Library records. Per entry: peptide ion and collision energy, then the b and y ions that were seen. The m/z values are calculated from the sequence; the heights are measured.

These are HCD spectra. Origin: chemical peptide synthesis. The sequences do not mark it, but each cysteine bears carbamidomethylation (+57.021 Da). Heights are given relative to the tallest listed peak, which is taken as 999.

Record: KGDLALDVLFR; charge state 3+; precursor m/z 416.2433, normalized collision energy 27
435.271   999 (y3)
485.272   869 (b5)
649.367   769 (y5)
713.383   639 (b7)
322.187   589 (y2)
534.340   490 (y4)
598.356   200 (b6)
414.235   180 (b4)
175.119   170 (y1)
812.451   140 (b8)
762.451   90 (y6)
301.151   80 (b3)
218.139   40 (y3^2)
299.682   30 (b6^2)
243.140   20 (b5^2)
267.674   20 (y4^2)
186.124   10 (b2)

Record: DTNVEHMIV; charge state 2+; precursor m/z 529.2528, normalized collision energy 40
118.086   999 (y1)
696.295   839 (b6)
217.082   659 (b2)
331.125   350 (b3)
827.335   310 (b7)
499.270   250 (y4)
231.170   240 (y2)
430.193   220 (b4)
559.236   220 (b5)
628.312   80 (y5)
348.651   60 (b6^2)
841.424   60 (y7)
727.381   50 (y6)
421.215   40 (y7^2)

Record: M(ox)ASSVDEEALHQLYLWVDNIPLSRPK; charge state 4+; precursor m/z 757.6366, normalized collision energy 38
697.436   999 (y6)
219.080   250 (b2)
487.299   160 (y4)
349.221   140 (y6^2)
600.383   110 (y5)
1039.589   80 (y9)
400.267   70 (y3)
306.112   50 (b3)
657.785   50 (b12^2)
714.327   50 (b13^2)
924.562   50 (y8)
1138.658   40 (y10)
810.520   30 (y7)
147.113   20 (y1)
795.859   20 (b14^2)
1324.737   20 (y11)
393.144   10 (b4)

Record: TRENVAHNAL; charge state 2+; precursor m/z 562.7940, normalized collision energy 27
461.728   999 (b8^2)
497.247   909 (b9^2)
404.707   330 (b7^2)
671.347   330 (b6)
808.406   220 (b7)
454.241   100 (y4)
600.310   100 (b5)
317.182   60 (y3)
525.278   40 (y5)
203.139   20 (y2)
501.242   10 (b4)
867.432   10 (y8)

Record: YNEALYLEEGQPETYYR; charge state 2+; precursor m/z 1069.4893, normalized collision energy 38
828.389   999 (y6)
278.114   769 (b2)
1013.469   649 (y8)
1271.554   500 (y10)
1384.638   490 (y11)
602.293   440 (y4)
1142.511   440 (y9)
407.156   420 (b3)
175.119   380 (y1)
478.193   320 (b4)
1547.701   320 (y12)
501.246   190 (y3)
338.182   160 (y2)
591.277   130 (b5)
956.447   90 (y7)
754.341   40 (b6)
731.336   30 (y5)

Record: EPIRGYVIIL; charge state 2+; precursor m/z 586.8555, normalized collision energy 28
928.525   999 (b8)
815.441   350 (b7)
245.186   320 (y2)
1041.609   140 (b9)
464.766   120 (b8^2)
132.102   80 (y1)
408.224   50 (b7^2)
521.308   20 (b9^2)
716.373   20 (b6)